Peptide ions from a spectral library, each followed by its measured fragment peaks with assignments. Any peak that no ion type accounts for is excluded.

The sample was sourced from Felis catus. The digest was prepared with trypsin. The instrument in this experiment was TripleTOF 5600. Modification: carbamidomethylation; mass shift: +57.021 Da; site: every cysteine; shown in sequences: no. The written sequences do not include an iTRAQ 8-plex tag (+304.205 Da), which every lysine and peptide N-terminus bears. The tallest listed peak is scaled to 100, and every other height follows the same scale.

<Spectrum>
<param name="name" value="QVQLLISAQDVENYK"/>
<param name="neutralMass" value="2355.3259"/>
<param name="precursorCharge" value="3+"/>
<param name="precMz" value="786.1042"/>
<Mz>136.077 305.211 433.271 451.316 532.344 591.315 614.380 660.396 773.476 857.455 886.571 999.643</Mz>
<intensity>36.3 25.9 31.2 100.0 19.1 13.0 12.0 12.7 33.8 14.1 23.8 13.8</intensity>
<assignment>"Y immonium" "tag ion" "b1" "y1" "b2" "y7-18(2+)" "y2" "b3" "b4" "y4" "b5" "b6"</assignment>
</Spectrum>
P(correct): 90%

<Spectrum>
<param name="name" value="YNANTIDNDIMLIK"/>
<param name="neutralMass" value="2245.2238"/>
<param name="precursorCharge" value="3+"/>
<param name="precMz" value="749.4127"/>
<Mz>136.075 305.214 451.319 468.274 564.403 582.312 653.361 677.487 767.391 808.518 850.440 868.435 1308.626 1325.646</Mz>
<intensity>34.0 23.3 100.0 31.4 52.7 24.1 22.0 11.9 35.9 20.0 13.9 23.3 12.0 18.4</intensity>
<assignment>"Y immonium" "tag ion" "y1" "b1" "y2" "b2" "b3" "y3" "b4" "y4" "b5-18" "b5" "b9-17" "b9"</assignment>
</Spectrum>
P(correct): 99%

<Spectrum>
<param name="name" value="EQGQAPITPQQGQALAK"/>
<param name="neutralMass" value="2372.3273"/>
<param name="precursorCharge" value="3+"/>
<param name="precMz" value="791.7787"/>
<Mz>305.209 314.146 354.177 411.197 434.257 451.315 522.351 562.310 619.326 622.856 635.443 706.474 747.386 800.423 818.420 891.551 915.479 1000.572 1019.607 1028.556 1111.592 1129.619 1130.636 1244.710</Mz>
<intensity>8.8 8.3 27.0 11.5 35.7 46.9 54.3 20.7 16.3 8.0 25.7 30.1 80.4 7.7 100.0 24.5 10.5 6.8 9.5 30.7 17.8 42.3 12.3 9.9</intensity>
<assignment>"tag ion" "int QGQ" "int PQQ" "int PQQG" "b1" "y1" "y2" "b2" "b3" "y9(2+)" "y3" "y4" "b4" "b5-18" "b5" "y6" "b6" "a7" "y7" "b7" "b8-18" "b8" "y8-17" "y9"</assignment>
</Spectrum>
P(correct): 99%

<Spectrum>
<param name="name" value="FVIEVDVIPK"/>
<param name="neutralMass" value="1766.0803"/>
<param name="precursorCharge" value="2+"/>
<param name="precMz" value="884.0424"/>
<Mz>424.284 443.214 451.315 452.279 523.351 548.367 551.350 661.458 664.439 760.525 793.487 875.549 892.535 1007.581 1103.668 1106.641 1216.747 1219.711 1315.797</Mz>
<intensity>8.5 2.6 12.4 51.3 6.0 100.0 33.4 5.9 9.8 4.3 19.0 4.2 13.3 18.6 3.9 24.9 2.8 4.5 3.8</intensity>
<assignment>"a1" "int EVDV" "y1" "b1" "a2" "y2" "b2" "y3" "b3" "y4" "b4" "y5" "b5" "b6" "y7" "b7" "y8" "b8" "y9"</assignment>
</Spectrum>
P(correct): 99%

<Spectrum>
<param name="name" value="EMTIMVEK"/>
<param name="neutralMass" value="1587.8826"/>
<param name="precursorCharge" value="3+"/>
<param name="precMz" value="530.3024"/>
<Mz>104.055 406.261 434.252 451.314 537.303 562.340 565.291 580.367 648.318 666.341 679.427 761.422 779.417 910.453</Mz>
<intensity>9.6 7.3 100.0 69.9 5.5 9.5 17.7 8.7 23.4 34.8 9.9 7.3 9.0 6.3</intensity>
<assignment>"M immonium" "a1" "b1" "y1" "a2" "y2-18" "b2" "y2" "b3-18" "b3" "y3" "b4-18" "b4" "b5"</assignment>
</Spectrum>
P(correct): 99%

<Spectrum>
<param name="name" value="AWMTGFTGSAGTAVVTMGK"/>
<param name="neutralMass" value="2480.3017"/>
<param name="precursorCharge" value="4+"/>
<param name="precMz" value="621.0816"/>
<Mz>104.053 159.075 159.093 173.128 201.122 305.209 329.182 376.248 451.316 508.336 534.327 562.324 639.376 740.424 776.411 833.427 851.432 998.497</Mz>
<intensity>17.1 16.3 30.6 9.0 12.1 20.9 8.3 98.1 35.9 100.0 25.0 99.2 43.2 50.0 16.7 10.7 39.8 19.2</intensity>
<assignment>"M immonium" "int TG" "W immonium" "int VT-28" "int VT" "tag ion" "int GTAV" "b1" "y1" "y2" "a2" "b2" "y3" "y4" "b4-18" "b5-18" "b5" "b6"</assignment>
</Spectrum>
P(correct): 99%